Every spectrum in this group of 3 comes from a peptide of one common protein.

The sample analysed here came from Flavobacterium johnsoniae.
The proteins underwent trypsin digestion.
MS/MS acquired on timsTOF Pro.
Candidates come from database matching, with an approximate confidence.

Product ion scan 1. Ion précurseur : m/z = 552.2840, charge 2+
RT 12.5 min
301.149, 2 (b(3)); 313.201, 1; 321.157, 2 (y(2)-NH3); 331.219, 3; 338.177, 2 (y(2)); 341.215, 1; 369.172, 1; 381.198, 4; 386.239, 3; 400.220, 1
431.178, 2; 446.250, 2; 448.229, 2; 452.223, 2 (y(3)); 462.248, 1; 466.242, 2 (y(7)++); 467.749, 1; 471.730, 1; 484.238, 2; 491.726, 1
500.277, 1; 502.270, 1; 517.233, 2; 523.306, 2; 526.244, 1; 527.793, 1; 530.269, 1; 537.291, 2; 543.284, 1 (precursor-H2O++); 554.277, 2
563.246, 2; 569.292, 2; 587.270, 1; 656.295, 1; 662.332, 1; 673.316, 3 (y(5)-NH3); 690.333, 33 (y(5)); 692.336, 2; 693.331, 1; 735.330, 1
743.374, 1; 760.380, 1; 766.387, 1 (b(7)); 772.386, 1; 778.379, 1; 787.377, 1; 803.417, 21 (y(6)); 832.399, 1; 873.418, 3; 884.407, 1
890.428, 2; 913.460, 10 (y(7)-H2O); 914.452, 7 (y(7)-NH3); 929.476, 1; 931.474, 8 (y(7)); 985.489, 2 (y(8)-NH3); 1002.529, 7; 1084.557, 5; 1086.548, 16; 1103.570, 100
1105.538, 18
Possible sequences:
- TAQIHTNYR | 99%

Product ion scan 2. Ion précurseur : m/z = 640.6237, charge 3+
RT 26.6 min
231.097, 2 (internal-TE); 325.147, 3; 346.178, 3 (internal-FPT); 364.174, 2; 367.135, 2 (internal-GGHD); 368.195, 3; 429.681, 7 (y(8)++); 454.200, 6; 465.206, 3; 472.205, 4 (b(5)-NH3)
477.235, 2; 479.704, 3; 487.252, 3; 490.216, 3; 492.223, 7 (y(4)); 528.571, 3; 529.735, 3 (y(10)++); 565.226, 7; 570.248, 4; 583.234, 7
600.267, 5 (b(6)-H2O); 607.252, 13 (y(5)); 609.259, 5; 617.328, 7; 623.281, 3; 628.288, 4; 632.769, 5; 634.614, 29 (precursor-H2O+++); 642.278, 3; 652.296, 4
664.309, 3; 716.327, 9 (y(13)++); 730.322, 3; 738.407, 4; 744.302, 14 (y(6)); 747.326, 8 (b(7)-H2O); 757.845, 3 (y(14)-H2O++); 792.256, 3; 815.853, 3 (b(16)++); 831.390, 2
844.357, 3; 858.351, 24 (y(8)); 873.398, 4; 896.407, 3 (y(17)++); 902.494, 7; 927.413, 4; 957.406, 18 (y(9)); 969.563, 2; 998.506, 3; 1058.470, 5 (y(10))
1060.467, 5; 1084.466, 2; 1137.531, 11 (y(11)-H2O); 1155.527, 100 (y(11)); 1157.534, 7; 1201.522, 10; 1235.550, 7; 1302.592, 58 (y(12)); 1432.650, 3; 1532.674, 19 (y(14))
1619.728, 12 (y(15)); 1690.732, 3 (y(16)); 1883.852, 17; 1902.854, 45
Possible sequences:
- QTASTEFPTVGGHDAMDR | 99%

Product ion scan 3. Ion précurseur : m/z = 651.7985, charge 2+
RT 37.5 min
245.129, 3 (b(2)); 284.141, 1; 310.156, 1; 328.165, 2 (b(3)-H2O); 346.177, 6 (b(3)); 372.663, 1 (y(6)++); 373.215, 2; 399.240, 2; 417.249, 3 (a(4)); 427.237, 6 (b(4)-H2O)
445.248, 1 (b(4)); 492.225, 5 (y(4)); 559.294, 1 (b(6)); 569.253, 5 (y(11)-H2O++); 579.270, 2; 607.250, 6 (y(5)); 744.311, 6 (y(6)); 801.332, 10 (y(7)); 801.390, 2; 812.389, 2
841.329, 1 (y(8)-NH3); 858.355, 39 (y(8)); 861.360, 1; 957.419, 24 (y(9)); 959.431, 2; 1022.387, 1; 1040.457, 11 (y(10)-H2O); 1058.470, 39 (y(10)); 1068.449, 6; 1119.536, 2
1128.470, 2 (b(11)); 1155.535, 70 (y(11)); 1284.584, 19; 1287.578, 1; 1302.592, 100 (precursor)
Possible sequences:
- FPTVGGHDAMDR | 99%

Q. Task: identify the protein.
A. Outer membrane protein beta-barrel domain-containing protein (BKM63_07515, A0A1J7CAI1).

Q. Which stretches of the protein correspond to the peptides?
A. QTASTEFPTVGGHDAMDR (39-56), FPTVGGHDAMDR (45-56), TAQIHTNYR (254-262).

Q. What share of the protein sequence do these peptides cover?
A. 27 of 307 residues, which is 9%.